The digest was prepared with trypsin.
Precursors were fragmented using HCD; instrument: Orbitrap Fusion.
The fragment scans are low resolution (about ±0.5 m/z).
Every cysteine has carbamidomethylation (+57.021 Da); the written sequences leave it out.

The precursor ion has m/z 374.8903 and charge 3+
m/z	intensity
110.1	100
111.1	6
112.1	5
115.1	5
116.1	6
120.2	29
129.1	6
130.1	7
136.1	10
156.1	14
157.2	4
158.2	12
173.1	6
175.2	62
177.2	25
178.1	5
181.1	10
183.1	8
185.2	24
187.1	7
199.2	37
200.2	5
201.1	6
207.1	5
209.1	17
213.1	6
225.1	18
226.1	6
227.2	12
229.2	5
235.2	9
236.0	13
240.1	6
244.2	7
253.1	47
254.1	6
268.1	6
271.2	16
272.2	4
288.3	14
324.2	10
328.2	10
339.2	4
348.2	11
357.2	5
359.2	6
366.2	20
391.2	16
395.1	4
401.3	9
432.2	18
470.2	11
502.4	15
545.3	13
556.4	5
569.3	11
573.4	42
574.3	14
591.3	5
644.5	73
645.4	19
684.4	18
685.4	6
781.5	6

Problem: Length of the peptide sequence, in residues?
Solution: Number of residues: 10.

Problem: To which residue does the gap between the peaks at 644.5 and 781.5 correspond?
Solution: A residue mass of 137.1, that of histidine (H), matches the observed gap of 137.0.

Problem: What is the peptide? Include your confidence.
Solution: LLDHAATLLR - 99%

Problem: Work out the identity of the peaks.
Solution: y1 at 175.2, y2 at 288.3, y3 at 401.3, y4 at 502.4, y5 at 573.4, y6 at 644.5, y7 at 781.5, y7++ at 391.2, b2 at 227.2, y1-NH3 at 158.2, y2-NH3 at 271.2, y5-NH3 at 556.4, b3-H2O at 324.2, a2 at 199.2, immonium H at 110.1, y5 13C at 574.3, y6 13C at 645.4

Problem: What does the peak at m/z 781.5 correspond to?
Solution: At m/z 781.5 the ion is y7, which denotes the last 7 residues (HAATLLR), charge 1+.

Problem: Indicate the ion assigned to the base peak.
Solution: The peak at m/z 110.1 belongs to immonium H, i.e. the immonium ion of histidine.